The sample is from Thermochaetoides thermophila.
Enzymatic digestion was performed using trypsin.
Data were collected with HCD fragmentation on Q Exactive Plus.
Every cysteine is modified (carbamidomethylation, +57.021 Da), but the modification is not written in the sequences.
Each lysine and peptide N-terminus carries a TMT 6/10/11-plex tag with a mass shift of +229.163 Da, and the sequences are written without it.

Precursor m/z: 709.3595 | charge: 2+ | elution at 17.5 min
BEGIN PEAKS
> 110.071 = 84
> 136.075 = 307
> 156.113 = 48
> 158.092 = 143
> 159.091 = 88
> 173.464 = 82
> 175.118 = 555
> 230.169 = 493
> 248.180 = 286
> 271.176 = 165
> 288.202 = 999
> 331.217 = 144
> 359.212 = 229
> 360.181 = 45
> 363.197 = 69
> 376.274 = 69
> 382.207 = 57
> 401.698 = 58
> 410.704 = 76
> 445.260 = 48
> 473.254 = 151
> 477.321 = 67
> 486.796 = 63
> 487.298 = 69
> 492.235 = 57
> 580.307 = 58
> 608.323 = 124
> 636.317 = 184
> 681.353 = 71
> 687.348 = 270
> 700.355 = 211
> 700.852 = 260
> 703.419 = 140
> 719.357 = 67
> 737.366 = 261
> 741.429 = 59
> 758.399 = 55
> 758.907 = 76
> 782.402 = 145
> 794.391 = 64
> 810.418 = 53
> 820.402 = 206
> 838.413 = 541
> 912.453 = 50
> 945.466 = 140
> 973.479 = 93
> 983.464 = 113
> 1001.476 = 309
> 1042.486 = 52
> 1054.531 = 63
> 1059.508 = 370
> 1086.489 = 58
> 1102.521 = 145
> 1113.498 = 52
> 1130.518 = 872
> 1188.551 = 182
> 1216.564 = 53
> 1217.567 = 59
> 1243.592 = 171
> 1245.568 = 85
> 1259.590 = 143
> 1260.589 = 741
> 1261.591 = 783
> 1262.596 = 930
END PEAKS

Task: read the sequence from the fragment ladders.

Neutral precursor mass: 1416.704 Da, from m/z 709.3595 at charge 2+.

y ions read from the C-terminal end; the starting point is water plus a proton (19.018):
y1 175.118: +156.100 = R
y2 288.202: +113.084 = L/I
y4 580.307: +292.105 = a gap that could be E + Y
y5 681.353: +101.046 = T
y6 782.402: +101.049 = T
y7 945.466: +163.064 = Y
y8 1059.508: +114.042 = N
End of the y ladder to MH+: 358.20 = E with the terminal +229.16

b ions read from the N-terminal end; the starting point is a proton (1.007):
b1 359.212: +358.205 = E with the terminal +229.16
b2 473.254: +114.042 = N
b3 636.317: +163.063 = Y
b4 737.366: +101.049 = T
b5 838.413: +101.047 = T
b6 1001.476: +163.063 = Y
b7 1130.518: +129.042 = E
b8 1243.592: +113.074 = L/I
From the final b ion to the whole peptide (MH+ minus water): 156.11 = R

The spectrum is assigned to ENYTTYELR, calculated mass 1416.709 Da. Telling L from I takes more than these masses.

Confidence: confident
Assignments: imm. Y = 136.08, y1-NH3 = 158.09, y1 = 175.12, whole tag = 230.17, y2-NH3 = 271.18, y2 = 288.20, a1 = 331.22, b1 = 359.21, a2 = 445.26, b2 = 473.25, y4 = 580.31, a3 = 608.32, b3 = 636.32, y5 = 681.35, p-H2O 2+ = 700.36, p-NH3 2+ = 700.85, b4-H2O = 719.36, b4 = 737.37, y6 = 782.40, a5 = 810.42, b5-H2O = 820.40, b5 = 838.41, y7 = 945.47, a6 = 973.48, b6-H2O = 983.46, b6 = 1001.48, y8-NH3 = 1042.49, y8 = 1059.51, a7 = 1102.52, b7-NH3 = 1113.50, b7 = 1130.52, b8 = 1243.59